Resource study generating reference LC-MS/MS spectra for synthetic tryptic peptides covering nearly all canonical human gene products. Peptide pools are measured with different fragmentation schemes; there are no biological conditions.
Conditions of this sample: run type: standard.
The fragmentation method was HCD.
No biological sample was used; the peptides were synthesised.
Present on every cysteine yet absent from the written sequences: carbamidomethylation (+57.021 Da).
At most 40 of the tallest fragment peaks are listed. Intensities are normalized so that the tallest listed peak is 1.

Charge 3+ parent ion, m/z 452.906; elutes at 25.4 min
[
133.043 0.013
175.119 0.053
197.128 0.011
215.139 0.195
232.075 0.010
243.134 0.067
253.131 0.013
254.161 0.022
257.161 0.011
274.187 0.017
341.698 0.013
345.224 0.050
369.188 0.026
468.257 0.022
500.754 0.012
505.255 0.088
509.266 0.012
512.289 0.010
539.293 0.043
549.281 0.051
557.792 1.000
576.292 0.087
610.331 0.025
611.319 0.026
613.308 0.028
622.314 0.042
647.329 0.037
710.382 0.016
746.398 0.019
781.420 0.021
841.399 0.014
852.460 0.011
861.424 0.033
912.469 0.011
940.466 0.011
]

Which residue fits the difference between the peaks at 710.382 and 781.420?
The gap comes to 71.038. The residue that fits is alanine (A), residue mass 71.037.

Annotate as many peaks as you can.
557.792 y10^2; 215.139 a2; 505.255 y4; 576.292 y5; 243.134 b2; 175.119 y1; 549.281 y10-17^2; 345.224 y3; 539.293 internal PRDVA; 622.314 y11^2; 647.329 y6; 861.424 y8; 613.308 y11-18^2; 369.188 internal PRD; 611.319 b5; 610.331 internal PRDVAA; 468.257 internal PRDV; 254.161 internal PR; 781.420 b7; 746.398 y7; 274.187 y2; 710.382 b6; 133.043 immonium C(cam); 253.131 y4^2; 500.754 y9-17^2; 509.266 y9^2; 257.161 y2-17; 852.460 b8; 232.075 internal AC

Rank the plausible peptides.
LEPRDVAACAVR
Estimated confidence: high, 99%